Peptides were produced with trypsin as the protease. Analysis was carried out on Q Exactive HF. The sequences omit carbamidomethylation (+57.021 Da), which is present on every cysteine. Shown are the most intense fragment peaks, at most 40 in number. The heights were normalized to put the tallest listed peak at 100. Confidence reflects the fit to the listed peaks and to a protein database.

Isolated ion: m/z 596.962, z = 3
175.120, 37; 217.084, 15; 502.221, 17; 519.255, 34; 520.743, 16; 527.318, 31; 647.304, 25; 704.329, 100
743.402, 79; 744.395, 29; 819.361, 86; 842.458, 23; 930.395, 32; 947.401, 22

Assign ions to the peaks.
y1 +R = 175.120 | y4 +NTE = 519.255 | y6 +GA = 647.304 | y7 +G = 704.329 | y8 +D = 819.361 | y9 +Q = 947.401 | b5 = 527.318 | b7 +SE = 743.402 | b8 +V = 842.458 | y4-NH3 = 502.221 | y9-NH3 = 930.395

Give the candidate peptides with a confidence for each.
1. KIEGVSEVQDGGANTER	0.99

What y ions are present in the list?
y1, y4, y6, y7, y8 and y9.

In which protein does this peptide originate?
Cell division protein FtsX (ftsX, Q8DQH3), residues 156 to 172.